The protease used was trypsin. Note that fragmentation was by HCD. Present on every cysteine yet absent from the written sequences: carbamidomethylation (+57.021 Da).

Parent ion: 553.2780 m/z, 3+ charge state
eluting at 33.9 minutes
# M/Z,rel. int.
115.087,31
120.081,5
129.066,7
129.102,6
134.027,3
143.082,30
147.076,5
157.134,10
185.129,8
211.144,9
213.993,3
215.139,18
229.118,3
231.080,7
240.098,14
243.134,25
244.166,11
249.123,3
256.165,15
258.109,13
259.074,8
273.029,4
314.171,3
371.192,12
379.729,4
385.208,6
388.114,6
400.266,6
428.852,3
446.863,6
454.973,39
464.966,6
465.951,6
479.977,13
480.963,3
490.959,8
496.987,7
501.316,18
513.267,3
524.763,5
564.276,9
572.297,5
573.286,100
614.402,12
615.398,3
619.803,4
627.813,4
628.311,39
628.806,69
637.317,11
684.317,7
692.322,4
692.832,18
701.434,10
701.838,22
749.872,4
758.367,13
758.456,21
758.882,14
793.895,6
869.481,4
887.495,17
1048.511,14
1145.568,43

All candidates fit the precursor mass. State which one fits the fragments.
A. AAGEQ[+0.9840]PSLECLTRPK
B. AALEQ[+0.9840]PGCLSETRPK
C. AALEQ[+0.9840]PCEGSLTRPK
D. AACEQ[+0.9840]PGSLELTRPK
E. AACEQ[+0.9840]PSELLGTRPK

C

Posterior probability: 99%
Matched peaks: {"a2": 115.087, "y1-18": 129.102, "b2": 143.082, "internal AL-28": 157.134, "internal AL": 185.129, "internal LT": 215.139, "internal LE": 243.134, "y2": 244.166, "b3": 256.165, "internal ALE": 314.171, "y7^2": 379.729, "b4": 385.208, "y3": 400.266, "y4": 501.316, "y10-17^2": 564.276, "y5": 614.402, "y11-18^2": 628.311, "y11-17^2": 628.806, "y11^2": 637.317, "y12-18^2": 692.832, "y6": 701.434, "y12^2": 701.838, "y13-17^2": 749.872, "y7": 758.456, "y14^2": 793.895, "y8-18": 869.481, "y8": 887.495}